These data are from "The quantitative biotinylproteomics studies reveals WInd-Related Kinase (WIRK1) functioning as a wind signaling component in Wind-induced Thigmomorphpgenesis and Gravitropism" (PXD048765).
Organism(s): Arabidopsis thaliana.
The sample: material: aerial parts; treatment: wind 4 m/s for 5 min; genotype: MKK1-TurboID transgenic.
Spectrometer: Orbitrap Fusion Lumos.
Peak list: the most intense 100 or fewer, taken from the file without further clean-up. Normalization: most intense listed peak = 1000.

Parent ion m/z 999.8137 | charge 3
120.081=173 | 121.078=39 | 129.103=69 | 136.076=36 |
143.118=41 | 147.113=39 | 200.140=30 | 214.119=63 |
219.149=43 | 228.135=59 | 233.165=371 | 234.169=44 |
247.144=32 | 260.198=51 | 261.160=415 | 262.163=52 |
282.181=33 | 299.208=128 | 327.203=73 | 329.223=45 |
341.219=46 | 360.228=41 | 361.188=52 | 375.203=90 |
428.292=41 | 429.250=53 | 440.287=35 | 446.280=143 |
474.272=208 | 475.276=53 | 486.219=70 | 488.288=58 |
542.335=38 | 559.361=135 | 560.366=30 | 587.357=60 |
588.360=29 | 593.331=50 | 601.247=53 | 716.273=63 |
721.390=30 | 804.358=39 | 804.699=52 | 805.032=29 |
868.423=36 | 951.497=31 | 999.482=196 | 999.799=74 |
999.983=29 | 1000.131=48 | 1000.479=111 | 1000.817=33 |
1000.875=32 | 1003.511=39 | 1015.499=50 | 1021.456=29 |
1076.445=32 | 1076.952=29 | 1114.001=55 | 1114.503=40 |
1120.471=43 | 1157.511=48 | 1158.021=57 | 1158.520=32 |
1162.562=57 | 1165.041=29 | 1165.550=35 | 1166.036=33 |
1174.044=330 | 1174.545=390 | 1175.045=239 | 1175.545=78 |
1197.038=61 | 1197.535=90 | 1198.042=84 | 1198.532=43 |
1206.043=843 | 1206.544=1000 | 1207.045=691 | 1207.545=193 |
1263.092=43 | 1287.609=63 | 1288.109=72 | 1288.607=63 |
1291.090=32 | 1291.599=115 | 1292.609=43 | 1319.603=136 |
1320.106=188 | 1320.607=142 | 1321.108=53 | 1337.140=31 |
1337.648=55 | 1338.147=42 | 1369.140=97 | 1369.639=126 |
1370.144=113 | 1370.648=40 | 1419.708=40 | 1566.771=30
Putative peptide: IFVGGIPSSVDDDEFKEFFM[Oxidation]QFGELK (0.99)
PTMs: oxidation on M20
Elemental formula: C139H201N29O43S
Calculated monoisotopic mass: 2996.4154 Da
Explained intensity: 83%
Bonds covered: 17 of 25
Precursor neutral mass: 2996.419 Da
Order not shown by the fragments: I1-F2, S9-E14, F22-E24
Assignments:
mz,ion
147.113,y1
260.198,y2
593.331,y5
721.390,y6
868.423,y7
1015.499,y8
1162.562,y9
1291.599,y10
1419.708,y11
1566.771,y12
1114.001,y18++
1157.511,y19++
1206.043,y20++
1291.090,y22++
1319.603,y23++
1369.140,y24++
261.160,b2
360.228,b3
474.272,b5
587.357,b6
129.103,y1-H2O
951.497,y8-CH4SO
1174.044,y20-CH4SO++
1197.038,y20-H2O++
1287.609,y23-CH4SO++
1337.140,y24-CH4SO++
233.165,a2
446.280,a5
559.361,a6
214.119,VGG internal
219.149,FV-CO internal
228.135,GGI internal
247.144,FV internal
327.203,VGGI internal
361.188,FVGG internal
486.219,PSSVD internal
601.247,PSSVDD internal
120.081,F immonium
234.169,a2 isotope
262.163,b2 isotope
475.276,b5 isotope
560.366,a6 isotope
588.360,b6 isotope
1114.503,y18++ isotope
1158.021,y19++ isotope
1158.520,y19++ 2nd isotope
1174.545,y20-CH4SO++ isotope
1175.045,y20-CH4SO++ 2nd isotope
1175.545,y20-CH4SO++ 3rd isotope
1197.535,y20-H2O++ isotope
1198.042,y20-H2O++ 2nd isotope
1198.532,y20-H2O++ 3rd isotope
1206.544,y20++ isotope
1207.045,y20++ 2nd isotope
1207.545,y20++ 3rd isotope
1288.109,y23-CH4SO++ isotope
1288.607,y23-CH4SO++ 2nd isotope
1292.609,y10 isotope
1320.106,y23++ isotope
1320.607,y23++ 2nd isotope
1321.108,y23++ 3rd isotope
1337.648,y24-CH4SO++ isotope
1338.147,y24-CH4SO++ 2nd isotope
1369.639,y24++ isotope
1370.144,y24++ 2nd isotope
1370.648,y24++ 3rd isotope